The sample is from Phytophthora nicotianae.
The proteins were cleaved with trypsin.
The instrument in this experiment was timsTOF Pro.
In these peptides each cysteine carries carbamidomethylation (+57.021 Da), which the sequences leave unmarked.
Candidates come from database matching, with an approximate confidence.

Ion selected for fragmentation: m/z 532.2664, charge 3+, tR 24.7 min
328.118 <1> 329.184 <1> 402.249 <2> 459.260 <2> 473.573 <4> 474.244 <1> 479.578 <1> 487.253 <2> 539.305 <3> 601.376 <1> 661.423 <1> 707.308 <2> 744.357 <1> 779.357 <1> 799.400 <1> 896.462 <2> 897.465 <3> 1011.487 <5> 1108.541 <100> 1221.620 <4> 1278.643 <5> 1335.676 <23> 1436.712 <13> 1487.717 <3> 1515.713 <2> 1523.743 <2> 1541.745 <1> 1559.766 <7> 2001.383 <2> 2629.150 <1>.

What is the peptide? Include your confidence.
  ASTGGIPDDLEHAVGR (99%)

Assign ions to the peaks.
* 1108.54 = y10
* 1335.68 = y13
* 1436.71 = y14
* 1011.49 = y9
* 1278.64 = y12
* 1221.62 = y11
* 539.31 = y5
* 1523.74 = y15
* 896.46 = y8
* 487.25 = b6
* 459.26 = a6
* 402.25 = y4
* 479.58 = y14(3+)
* 329.18 = TGGI internal